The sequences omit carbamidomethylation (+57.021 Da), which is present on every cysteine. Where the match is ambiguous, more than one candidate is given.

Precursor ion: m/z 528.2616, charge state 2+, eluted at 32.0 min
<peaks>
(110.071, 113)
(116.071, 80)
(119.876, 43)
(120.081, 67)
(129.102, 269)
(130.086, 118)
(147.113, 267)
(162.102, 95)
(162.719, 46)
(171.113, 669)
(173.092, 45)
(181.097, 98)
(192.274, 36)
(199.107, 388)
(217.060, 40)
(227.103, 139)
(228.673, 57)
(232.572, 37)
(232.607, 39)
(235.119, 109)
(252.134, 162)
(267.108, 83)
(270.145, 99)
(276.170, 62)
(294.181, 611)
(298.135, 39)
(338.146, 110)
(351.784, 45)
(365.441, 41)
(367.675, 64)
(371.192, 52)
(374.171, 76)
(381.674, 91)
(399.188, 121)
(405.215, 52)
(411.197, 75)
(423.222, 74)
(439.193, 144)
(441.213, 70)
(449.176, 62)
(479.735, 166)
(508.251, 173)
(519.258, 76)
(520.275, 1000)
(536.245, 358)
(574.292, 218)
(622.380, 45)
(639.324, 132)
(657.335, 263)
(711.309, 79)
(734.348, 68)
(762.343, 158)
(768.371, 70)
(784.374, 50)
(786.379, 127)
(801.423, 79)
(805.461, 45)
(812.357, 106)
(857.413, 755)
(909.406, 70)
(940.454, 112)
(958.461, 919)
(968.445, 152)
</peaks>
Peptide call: PTAEHPEFK [confident]
Elemental formula: C48H70N12O15
Calculated mass: 1054.5084 Da
Share of listed intensity explained: 84%
Observed mass: 1054.509 Da
Order not fixed by the main ion series: none
Assigned peaks: 520.275 y(4) | 958.461 y(8) | 857.413 y(7) | 171.113 a(2) | 294.181 y(2) | 199.107 b(2) | 536.245 b(5) | 129.102 y(1)-H2O | 147.113 y(1) | 657.335 y(5) | 508.251 a(5) | 479.735 y(8)++ | 252.134 b(3)-H2O | 762.343 b(7) | 439.193 internal-TAEH | 227.103 internal-PE | 639.324 y(5)-H2O | 786.379 y(6) | 399.188 b(4) | 130.086 y(1)-NH3 | 110.071 imm H | 940.454 y(8)-H2O | 338.146 internal-AEH | 235.119 internal-HP | 270.145 b(3) | 181.097 b(2)-H2O | 381.674 b(7)++ | 267.108 internal-EH | 519.258 prec-H2O++ | 374.171 internal-PEF | 423.222 y(3) | 768.371 y(6)-H2O | 909.406 b(8) | 734.348 a(7) | 120.081 imm F | 276.170 y(2)-H2O | 371.192 a(4) | 405.215 y(3)-H2O | 173.092 internal-TA

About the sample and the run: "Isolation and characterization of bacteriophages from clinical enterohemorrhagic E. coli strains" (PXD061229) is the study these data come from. Experimental condition: organism: Escherichia phage; strain: phi296; material: CsCl-purified phage particles; shiga toxin gene: absent. Cleavage enzyme: trypsin. Instrument and fragmentation method: Orbitrap Fusion Lumos, HCD.